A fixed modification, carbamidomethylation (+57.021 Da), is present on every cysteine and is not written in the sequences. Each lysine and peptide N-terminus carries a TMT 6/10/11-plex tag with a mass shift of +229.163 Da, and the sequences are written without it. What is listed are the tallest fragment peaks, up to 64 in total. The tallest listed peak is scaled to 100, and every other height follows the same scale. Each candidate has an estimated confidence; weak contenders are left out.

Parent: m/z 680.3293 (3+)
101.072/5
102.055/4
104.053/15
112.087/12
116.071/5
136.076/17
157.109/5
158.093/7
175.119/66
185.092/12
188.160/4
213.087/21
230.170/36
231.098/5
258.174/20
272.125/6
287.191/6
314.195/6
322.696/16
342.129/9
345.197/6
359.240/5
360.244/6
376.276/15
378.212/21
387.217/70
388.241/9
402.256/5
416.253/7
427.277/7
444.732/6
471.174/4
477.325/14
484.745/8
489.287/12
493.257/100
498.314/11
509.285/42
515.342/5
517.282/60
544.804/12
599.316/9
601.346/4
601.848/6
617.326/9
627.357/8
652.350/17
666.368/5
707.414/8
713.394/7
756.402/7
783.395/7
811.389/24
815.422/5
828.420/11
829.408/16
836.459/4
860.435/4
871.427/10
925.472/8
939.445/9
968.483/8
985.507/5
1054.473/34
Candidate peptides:
1. GTEYMQDPDEEALRR	very strong, 99%
Mods: only the fixed ones; Chemical formula: C82[13C]4H136N23[15N]O31S; Explained intensity: 75%; Bond coverage: 11 of 14; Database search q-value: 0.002; Protein match: LIM domain-binding protein 3 (Ldb3, Q9JKS4); Taxon: Mus musculus; Neutral mass: 2037.966 Da; Termini: one end was not made by the enzyme; Order not shown by the fragments: Y4-M5, A12-R14
Fragment matches:
101.072/5 [Imm-Q]
102.055/4 [Imm-E]
104.053/15 [Imm-M]
112.087/12 [Imm-R-17]
116.071/5 [?]
136.076/17 [Imm-Y]
157.109/5 [y1-18]
158.093/7 [y1-17]
175.119/66 [y1]
185.092/12 [DP-28 internal]
188.160/4 [?]
213.087/21 [DP internal]
230.170/36 [tag ion]
231.098/5 [TE internal]
258.174/20 [y4^2]
272.125/6 [?]
287.191/6 [b1]
314.195/6 [y2-17]
322.696/16 [y5^2]
342.129/9 [PDE internal]
345.197/6 [?]
359.240/5 [?]
360.244/6 [a2]
376.276/15 [?]
378.212/21 [y6-18^2]
387.217/70 [y6^2]
388.241/9 [b2]
402.256/5 [?]
416.253/7 [?]
427.277/7 [y3-17]
444.732/6 [y7^2]
471.174/4 [PDEE internal]
477.325/14 [?]
484.745/8 [y8-17^2]
489.287/12 [a3]
493.257/100 [y8^2]
498.314/11 [y4-17]
509.285/42 [?]
515.342/5 [y4]
517.282/60 [b3]
544.804/12 [?]
599.316/9 [?]
601.346/4 [?]
601.848/6 [?]
617.326/9 [?]
627.357/8 [y5-17]
652.350/17 [?]
666.368/5 [?]
707.414/8 [?]
713.394/7 [?]
756.402/7 [y6-17]
783.395/7 [a5]
811.389/24 [b5]
815.422/5 [?]
828.420/11 [?]
829.408/16 [?]
836.459/4 [?]
860.435/4 [?]
871.427/10 [y7-17]
925.472/8 [?]
939.445/9 [b6]
968.483/8 [y8-17]
985.507/5 [y8]
1054.473/34 [b7]

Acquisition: The material is from Mus musculus. Experimental condition: strain: C57BL/6 background; material: tibialis anterior muscle; health: mixed: healthy and Duchenne muscular dystrophy models; time: 16 weeks of age; multiplexed genotypes: wild type, mdx, mdx52 (3 mice each); fraction: IEF fraction 28. Proteolysis was carried out with trypsin. Data were collected with HCD fragmentation on Q Exactive.